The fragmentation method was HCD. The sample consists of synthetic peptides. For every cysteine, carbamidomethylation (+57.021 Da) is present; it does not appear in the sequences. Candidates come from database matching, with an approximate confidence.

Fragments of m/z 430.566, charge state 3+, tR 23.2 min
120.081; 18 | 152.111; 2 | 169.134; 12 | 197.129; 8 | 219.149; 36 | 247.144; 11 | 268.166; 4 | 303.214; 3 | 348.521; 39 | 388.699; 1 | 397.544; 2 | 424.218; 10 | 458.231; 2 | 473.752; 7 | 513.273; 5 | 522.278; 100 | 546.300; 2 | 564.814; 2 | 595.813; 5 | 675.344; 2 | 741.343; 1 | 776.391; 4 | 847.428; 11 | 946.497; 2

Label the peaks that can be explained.
303.214 y_2 +RK, 152.111 y_2^2, 546.300 y_4 +QD, 675.344 y_5 +E, 776.391 y_6 +T, 388.699 y_6^2, 847.428 y_7 +A, 424.218 y_7^2, 946.497 y_8 +V, 473.752 y_8^2, 522.278 y_9^2 +P, 348.521 y_9^3, 595.813 y_10^2 +F, 397.544 y_10^3, 247.144 b_2 +VF, 513.273 y_9-H2O^2, 219.149 a_2, 169.134 internal PV-CO, 197.129 internal PV, 268.166 internal PVA, 120.081 F immonium

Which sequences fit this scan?
1. VFPVATEQDRK | very strong